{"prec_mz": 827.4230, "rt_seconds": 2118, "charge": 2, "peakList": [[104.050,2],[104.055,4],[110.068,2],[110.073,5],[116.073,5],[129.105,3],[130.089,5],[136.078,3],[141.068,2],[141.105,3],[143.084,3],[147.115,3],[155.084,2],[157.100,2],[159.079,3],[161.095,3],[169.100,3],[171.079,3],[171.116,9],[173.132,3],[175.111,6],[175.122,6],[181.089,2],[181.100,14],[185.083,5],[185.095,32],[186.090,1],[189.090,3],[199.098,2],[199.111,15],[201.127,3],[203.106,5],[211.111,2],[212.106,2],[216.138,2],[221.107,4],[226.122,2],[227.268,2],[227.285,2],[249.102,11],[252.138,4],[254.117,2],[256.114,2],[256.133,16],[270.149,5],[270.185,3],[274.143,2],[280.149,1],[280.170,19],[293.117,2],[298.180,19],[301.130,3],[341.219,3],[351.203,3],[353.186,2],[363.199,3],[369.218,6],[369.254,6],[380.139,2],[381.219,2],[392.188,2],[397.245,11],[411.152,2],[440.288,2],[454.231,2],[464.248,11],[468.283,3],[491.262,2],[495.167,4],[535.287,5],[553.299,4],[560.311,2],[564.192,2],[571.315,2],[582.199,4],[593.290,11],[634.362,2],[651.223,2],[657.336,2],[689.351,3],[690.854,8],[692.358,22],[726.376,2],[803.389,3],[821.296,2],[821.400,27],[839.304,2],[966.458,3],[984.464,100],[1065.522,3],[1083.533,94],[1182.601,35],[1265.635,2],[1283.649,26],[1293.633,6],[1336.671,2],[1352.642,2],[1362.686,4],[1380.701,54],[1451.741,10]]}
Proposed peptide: TTAPTVVYEVETTSR 99%
Elemental formula: C71H116N18O27
Theoretical neutral mass: 1652.8257 Da
Error: +3.5 ppm
Cleavages seen: 12 of 14
Order not fixed by the main ion series: T13-S14
Fragment ions:
984.46	y(8)
1083.53	y(9)
1380.70	y(12)
1182.60	y(10)
185.10	b(2)-H2O
821.40	y(7)
1283.65	y(11)
692.36	y(6)
256.13	b(3)-H2O
397.25	internal-PTVV
464.25	y(4)
593.29	y(5)
1451.74	y(13)
690.85	y(12) 2+
175.12	y(1)
175.11	a(2)
203.11	b(2)
553.30	b(6)-H2O
1362.69	y(12)-H2O
966.46	y(8)-H2O
136.08	imm(Y)
363.20	y(3)
1065.52	y(9)-H2O
689.35	internal-PTVVYE
803.39	y(7)-H2O
454.23	b(5)-H2O
726.38	y(13) 2+
1265.64	y(11)-H2O
571.32	b(6)
560.31	internal-PTVVY
274.14	b(3)
353.19	b(4)-H2O

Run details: The enzyme used for digestion was trypsin. Peptide fragmentation: HCD.